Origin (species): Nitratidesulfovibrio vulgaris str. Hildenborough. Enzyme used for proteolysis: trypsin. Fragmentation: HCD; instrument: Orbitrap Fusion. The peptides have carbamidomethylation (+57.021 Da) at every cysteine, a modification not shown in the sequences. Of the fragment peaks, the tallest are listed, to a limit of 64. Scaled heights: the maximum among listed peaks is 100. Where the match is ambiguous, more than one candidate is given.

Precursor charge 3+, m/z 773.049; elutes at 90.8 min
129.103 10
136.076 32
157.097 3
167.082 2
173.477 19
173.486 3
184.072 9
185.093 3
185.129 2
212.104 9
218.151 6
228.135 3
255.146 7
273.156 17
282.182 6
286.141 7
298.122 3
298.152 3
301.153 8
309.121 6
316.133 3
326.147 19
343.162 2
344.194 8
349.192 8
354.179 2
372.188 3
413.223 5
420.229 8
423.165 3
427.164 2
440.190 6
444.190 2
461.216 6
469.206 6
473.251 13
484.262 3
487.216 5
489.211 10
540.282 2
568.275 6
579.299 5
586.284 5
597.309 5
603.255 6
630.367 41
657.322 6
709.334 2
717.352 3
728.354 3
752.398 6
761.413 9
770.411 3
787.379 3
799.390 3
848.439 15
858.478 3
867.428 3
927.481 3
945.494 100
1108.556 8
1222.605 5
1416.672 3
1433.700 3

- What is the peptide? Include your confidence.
  GSGVADVALNPNNYPSMPLAMAK, 99%

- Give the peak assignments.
  129.103 y1-18, 136.076 imm(Y), 157.097 GV internal, 167.082 PS-18 internal, 184.072 b3-18, 185.093 PS internal, 185.129 AL internal, 212.104 NP internal, 218.151 y2, 228.135 LN internal, 273.156 a4, 282.182 PLA internal, 286.141 VAD internal, 298.122 PSM-18 internal, 301.153 b4, 316.133 PSM internal, 326.147 NPN internal, 343.162 GVAD internal, 344.194 a5, 349.192 y3, 354.179 b5-18, 372.188 b5, 413.223 MPLA internal, 420.229 y4, 440.190 NPNN internal, 469.206 b6-18, 473.251 y9^2+, 484.262 PLAMA internal, 487.216 b6, 489.211 PNNY internal, 568.275 b7-18, 586.284 b7, 597.309 PSMPLA internal, 630.367 y6, 657.322 b8, 717.352 y13^2+, 752.398 b9-18, 761.413 y7, 770.411 b9, 848.439 y8, 867.428 b10-17, 927.481 y9-18, 945.494 y9, 1108.556 y10, 1222.605 y11, 1416.672 y13-17, 1433.700 y13

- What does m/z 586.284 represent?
  Peak m/z 586.284 -> b7: the first 7 residues (GSGVADV), charge 1+.